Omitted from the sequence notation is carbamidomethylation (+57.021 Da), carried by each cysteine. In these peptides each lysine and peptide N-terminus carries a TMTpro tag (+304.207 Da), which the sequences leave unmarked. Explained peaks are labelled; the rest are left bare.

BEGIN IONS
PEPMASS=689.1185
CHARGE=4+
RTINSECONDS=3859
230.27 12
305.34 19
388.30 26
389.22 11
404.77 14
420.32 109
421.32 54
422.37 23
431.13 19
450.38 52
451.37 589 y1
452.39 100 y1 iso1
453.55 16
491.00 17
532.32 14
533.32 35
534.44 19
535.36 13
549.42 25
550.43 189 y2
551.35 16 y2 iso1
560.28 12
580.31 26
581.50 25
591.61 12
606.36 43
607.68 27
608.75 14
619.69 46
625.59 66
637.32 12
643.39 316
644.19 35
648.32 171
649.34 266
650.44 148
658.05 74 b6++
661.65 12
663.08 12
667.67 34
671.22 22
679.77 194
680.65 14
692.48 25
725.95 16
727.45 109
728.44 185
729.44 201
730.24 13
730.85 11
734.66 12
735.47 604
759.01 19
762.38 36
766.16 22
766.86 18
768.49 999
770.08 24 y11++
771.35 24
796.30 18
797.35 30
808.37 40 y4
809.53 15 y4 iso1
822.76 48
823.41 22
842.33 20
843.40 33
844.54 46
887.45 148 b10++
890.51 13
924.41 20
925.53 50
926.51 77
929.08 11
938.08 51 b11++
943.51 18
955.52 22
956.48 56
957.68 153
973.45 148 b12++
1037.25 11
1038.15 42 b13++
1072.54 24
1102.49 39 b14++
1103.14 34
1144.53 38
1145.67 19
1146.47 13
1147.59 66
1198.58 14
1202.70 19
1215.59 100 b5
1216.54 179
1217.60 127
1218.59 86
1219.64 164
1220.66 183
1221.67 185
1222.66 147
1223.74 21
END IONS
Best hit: KM[+15.9949]EDSVGCLETAEEVK, probability 99%
PTMs: oxidation on M2 | Theoretical neutral mass: 2752.4445 Da | Error: +0.2 ppm | Intensity explained: 20% | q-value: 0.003 | Stretches of unproven order: K1-S5, G7-E10

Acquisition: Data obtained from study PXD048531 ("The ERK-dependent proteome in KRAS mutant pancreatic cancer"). Source species: Homo sapiens. Conditions of this sample: material: cultured cells; health: pancreatic ductal adenocarcinoma (KRAS mutant); extract: total peptides (global proteome); multiplexed conditions: SCH772984 1 uM vs vehicle (DMSO), 1 h and 24 h; fraction: 16. Proteolysis: trypsin. Recorded with CID fragmentation (instrument: Orbitrap Fusion Lumos). Fragment tolerance: 0.5 m/z.